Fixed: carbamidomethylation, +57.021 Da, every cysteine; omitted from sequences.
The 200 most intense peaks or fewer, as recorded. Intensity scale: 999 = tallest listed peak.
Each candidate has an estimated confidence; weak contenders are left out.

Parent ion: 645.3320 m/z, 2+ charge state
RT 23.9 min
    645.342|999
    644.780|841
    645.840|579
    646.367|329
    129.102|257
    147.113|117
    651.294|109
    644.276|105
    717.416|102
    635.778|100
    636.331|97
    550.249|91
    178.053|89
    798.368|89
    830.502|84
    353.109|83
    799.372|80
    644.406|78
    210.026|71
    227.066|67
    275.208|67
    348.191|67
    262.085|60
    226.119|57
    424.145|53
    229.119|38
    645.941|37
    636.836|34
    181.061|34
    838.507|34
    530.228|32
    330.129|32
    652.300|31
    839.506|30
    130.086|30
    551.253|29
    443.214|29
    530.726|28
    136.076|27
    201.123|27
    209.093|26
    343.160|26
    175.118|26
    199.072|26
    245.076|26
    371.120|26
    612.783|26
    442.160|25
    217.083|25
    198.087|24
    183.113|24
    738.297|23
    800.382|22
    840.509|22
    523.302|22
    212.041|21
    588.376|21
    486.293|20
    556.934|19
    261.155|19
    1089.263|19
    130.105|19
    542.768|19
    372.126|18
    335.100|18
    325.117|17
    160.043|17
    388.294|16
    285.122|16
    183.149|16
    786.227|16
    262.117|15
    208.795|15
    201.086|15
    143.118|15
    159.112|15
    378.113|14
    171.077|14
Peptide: EDGSAIEAEIKK
Confidence in the match: 0.99
Close rivals: none found
PTMs: none
Bonds covered: 7 of 11
Measured neutral mass: 1288.649 Da
Order not fixed by the main ion series: E1-D2, G3-A5, A8-E9
Ion assignments:
129.10 → y1-H2O
147.11 → y1
717.42 → y6
636.33 → parent-H2O++
830.50 → y7
227.07 → b2-H2O
275.21 → y2
636.84 → parent-H2O++ iso1
330.13 → internal EAE
130.09 → y1-NH3
443.21 → internal IEAE
245.08 → b2
371.12 → b4-H2O
442.16 → b5-H2O
217.08 → a2
523.30 → y10++
588.38 → y5
130.11 → y1-H2O iso1
388.29 → y3
Probable co-eluting peptide: LDNM(ox)FTSDSNK [z=2] - b2 229.12, y2 261.16, b3 343.16, y3 348.19, y5 550.25, y6 651.29, y7 798.37

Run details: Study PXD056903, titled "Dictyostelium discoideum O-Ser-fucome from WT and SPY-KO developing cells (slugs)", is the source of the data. Source species: Dictyostelium discoideum. Sample conditions: strain: AX3; genotype: wild type; treatment: immunoprecipitation with anti-O-Ser-fucose antibody; extract: anti-FOS immunoprecipitate. Protein cleavage by trypsin. Spectra from Q Exactive Plus, fragmentation method HCD.